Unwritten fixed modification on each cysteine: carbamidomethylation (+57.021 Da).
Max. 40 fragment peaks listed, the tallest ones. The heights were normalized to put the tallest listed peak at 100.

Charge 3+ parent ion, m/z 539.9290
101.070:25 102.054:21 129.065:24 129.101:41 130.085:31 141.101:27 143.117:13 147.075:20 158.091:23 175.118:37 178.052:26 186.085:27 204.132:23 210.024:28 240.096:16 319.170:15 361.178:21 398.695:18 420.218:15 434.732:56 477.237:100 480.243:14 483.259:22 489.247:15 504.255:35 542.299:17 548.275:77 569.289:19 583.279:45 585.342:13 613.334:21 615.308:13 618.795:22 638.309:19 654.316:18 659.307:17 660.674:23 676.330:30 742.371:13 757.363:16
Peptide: PPTTTASTGQQAGTSGR
Estimated confidence: 0.99
Mods: none
Calculated mass: 1616.7754 Da
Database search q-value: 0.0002
Protein match: Penicillin acylase (SCO3184, Q8CJX4)
Protein positions: 2-18
Neutral mass: 1616.765 Da
Peak assignments:
ion	m/z
immonium Q	101.070
y1-NH3	158.091
y1	175.118
y3	319.170
y4	420.218
y5	477.237
b5-H2O	480.243
y6	548.275
b6	569.289
b7-H2O	638.309
y7-NH3	659.307
y7	676.330
b8	757.363

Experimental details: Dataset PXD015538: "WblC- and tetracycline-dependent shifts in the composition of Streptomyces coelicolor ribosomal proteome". The biological material was derived from Streptomyces coelicolor A3(2). Experimental condition: strain: A3(2); material: 70S ribosome fraction; genotype: wild type; treatment: untreated. Digest: trypsin. Setup: Q Exactive, HCD.